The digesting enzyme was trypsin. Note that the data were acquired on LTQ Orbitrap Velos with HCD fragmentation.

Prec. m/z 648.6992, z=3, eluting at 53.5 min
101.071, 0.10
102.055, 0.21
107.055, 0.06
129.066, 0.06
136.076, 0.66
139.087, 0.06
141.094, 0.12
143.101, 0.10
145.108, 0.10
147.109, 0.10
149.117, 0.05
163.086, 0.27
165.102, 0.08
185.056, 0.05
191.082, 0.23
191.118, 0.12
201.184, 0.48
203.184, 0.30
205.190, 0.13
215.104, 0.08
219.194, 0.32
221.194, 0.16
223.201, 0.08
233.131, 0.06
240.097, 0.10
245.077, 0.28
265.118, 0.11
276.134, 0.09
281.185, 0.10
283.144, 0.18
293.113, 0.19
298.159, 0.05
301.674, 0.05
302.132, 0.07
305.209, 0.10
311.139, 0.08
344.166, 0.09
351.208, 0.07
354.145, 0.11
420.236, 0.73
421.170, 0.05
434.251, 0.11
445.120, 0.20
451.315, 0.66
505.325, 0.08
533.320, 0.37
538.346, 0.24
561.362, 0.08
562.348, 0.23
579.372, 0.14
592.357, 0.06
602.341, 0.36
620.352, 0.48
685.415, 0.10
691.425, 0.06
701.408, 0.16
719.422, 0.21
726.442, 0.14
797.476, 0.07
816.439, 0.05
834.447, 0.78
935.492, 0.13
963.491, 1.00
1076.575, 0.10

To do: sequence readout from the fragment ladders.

At charge 3+, a precursor m/z of 648.6992 gives a neutral mass of 1943.076 Da.

The y series is read from the C-terminus and starts from water plus a proton (19.018):
y1 451.315: +432.297 = K(+304.21)
y2 579.372: +128.057 = Q
y3 726.442: +147.070 = F
y4 797.476: +71.034 = A
Remaining mass between the last y ion and MH+: 1146.61 = a gap that this step does not resolve

The b ions, taken from the N-terminus, build up from a proton (1.007):
b1 420.236: +419.229 = D with the terminal +304.21
b2 533.320: +113.084 = L/I
b3 620.352: +87.032 = S
b4 719.422: +99.070 = V
b5 834.447: +115.025 = D
b6 963.491: +129.044 = E
b7 1076.575: +113.084 = L/I

From b 1076.575, y 797.476 and the neutral mass: 71.04 = A

Answer: the peptide is (+304.21)-DLSVDELAAFQK(+304.21), with calculated mass 1943.083 Da. Telling L from I takes more than these masses.

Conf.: very high, 99%
Explained peaks:
963.491  b6
834.447  b5
420.236  b1
451.315  y1
620.352  b3
533.320  b2
602.341  b3-H2O
245.077  int DE
562.348  y2-NH3
719.422  b4
102.055  imm E
701.408  b4-H2O
726.442  y3
579.372  y2
935.492  a6
101.071  imm Q
305.209  whole tag
1076.575  b7
276.134  int FQ
215.104  int VD
505.325  a2
561.362  y2-H2O
302.132  int SVD
797.476  y4
592.357  a3
691.425  a4
816.439  b5-H2O